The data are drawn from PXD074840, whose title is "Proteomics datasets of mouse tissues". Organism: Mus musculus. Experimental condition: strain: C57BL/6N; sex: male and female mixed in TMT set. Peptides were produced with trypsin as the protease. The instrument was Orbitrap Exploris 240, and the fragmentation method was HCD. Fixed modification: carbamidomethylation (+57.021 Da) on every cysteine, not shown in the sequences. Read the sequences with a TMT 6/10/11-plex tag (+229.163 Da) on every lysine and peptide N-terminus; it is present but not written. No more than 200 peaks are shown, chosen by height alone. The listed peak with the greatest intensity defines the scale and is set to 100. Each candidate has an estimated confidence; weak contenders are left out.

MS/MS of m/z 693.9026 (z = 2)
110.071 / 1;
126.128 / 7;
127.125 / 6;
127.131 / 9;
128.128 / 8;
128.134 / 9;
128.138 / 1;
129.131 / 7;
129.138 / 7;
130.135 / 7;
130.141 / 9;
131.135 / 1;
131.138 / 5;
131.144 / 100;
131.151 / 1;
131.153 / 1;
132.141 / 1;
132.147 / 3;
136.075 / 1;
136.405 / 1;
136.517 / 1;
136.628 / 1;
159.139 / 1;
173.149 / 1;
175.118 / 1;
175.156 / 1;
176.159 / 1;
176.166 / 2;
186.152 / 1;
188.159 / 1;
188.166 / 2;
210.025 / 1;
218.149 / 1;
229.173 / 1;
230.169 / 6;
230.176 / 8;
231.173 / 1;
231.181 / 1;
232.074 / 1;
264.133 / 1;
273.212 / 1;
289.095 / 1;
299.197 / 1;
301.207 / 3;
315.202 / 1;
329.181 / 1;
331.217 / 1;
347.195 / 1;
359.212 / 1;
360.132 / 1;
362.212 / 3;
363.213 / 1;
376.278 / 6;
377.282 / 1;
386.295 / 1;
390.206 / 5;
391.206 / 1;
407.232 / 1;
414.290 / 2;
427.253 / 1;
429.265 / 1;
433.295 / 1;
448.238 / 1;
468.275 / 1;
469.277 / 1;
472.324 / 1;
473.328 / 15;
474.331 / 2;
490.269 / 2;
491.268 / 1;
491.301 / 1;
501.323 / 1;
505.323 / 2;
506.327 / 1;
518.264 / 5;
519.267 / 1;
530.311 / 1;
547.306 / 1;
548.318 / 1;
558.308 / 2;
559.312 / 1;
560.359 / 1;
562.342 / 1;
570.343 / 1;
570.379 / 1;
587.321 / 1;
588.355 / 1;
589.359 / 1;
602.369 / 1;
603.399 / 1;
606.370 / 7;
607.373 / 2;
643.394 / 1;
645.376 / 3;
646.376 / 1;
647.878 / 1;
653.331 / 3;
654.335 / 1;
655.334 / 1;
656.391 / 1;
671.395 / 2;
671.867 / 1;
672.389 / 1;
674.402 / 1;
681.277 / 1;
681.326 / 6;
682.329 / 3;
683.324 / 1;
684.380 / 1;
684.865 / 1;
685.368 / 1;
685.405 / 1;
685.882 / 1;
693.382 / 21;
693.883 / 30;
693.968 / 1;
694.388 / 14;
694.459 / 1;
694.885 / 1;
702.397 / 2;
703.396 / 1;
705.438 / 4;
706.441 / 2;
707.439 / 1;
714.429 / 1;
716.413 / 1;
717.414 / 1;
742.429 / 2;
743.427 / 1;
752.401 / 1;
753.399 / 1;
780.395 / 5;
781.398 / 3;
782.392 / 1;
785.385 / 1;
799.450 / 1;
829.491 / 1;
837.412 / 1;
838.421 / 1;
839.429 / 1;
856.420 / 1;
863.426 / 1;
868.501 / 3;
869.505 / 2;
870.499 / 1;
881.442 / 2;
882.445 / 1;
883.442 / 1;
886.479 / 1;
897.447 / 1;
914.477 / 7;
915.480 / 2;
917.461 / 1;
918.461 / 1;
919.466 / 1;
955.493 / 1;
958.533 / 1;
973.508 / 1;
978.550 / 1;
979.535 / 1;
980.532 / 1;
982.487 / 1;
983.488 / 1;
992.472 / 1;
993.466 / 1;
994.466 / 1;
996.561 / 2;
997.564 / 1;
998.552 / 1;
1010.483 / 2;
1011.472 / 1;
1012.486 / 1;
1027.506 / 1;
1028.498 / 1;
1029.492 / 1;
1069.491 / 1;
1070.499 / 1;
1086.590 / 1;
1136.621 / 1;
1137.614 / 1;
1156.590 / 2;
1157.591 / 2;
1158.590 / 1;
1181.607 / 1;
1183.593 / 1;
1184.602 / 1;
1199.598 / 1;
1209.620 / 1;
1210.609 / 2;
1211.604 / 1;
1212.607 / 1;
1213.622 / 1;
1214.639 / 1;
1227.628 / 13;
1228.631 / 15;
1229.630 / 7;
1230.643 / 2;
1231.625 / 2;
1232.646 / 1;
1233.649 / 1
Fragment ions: y1 at 376.278, y2 at 473.328, y4 at 685.405, y6 at 886.479, y7 at 973.508, y8 at 1086.590, b1 at 301.207, b2 at 414.290, b3 at 501.323, b4 at 588.355, b5 at 702.397, b6 at 799.450, b7 at 914.477, b4-H2O at 570.343, b5-H2O at 684.380, b7-NH3 at 897.447, a1 at 273.212, a2 at 386.295, a4 at 560.359, a5 at 674.402, cleaved tag at 230.169, tag reporter at 126.128, tag reporter at 127.125, tag reporter at 127.131, tag reporter at 128.128, tag reporter at 128.134, tag reporter at 128.138, tag reporter at 129.131, tag reporter at 129.138, tag reporter at 130.135, tag reporter at 130.141, tag reporter at 131.135, tag reporter at 131.138, tag reporter at 131.144, tag reporter at 131.151, cleaved tag isotope at 231.173, y1 isotope at 377.282, y2 isotope at 474.331, b4 isotope at 589.359, b5 isotope at 703.396, b7 isotope at 915.480
Top hit: ALSSNPDPK, almost certain
Cleavages seen: 8 of 8; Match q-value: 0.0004; Neutral mass: 1385.791 Da